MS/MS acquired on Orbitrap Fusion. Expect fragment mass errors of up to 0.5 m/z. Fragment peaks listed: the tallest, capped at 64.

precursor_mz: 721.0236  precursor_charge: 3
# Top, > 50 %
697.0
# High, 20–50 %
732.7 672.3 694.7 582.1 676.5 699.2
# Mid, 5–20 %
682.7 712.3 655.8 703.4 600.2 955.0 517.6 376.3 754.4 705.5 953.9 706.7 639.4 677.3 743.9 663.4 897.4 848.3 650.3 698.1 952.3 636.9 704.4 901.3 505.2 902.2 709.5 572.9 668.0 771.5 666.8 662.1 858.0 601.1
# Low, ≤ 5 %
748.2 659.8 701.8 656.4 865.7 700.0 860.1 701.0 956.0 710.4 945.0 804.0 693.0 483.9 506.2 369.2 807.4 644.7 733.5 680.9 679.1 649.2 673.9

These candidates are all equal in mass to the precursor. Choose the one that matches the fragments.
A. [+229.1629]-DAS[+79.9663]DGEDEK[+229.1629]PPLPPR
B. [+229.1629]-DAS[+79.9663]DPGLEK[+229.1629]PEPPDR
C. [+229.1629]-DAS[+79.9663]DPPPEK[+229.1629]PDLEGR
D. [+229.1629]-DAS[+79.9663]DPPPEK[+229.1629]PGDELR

Option: A; peptide: [+229.1629]-DAS[+79.9663]DGEDEK[+229.1629]PPLPPR. A count of matched b and y ions gives 10 for A, 5 for B, 3 for C and 2 for D.

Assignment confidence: 0.99
Assigned peaks: 732.7 = y11++ | 582.1 = y8++ | 676.5 = y6+ | 600.2 = b4-H3PO4+ | 517.6 = y7++ | 639.4 = y9++ | 897.4 = b12++ | 848.3 = b12-H3PO4++ | 901.3 = b7-H3PO4+ | 601.1 = b4-H3PO4+ iso1 | 945.0 = b14-H3PO4++ | 369.2 = y3+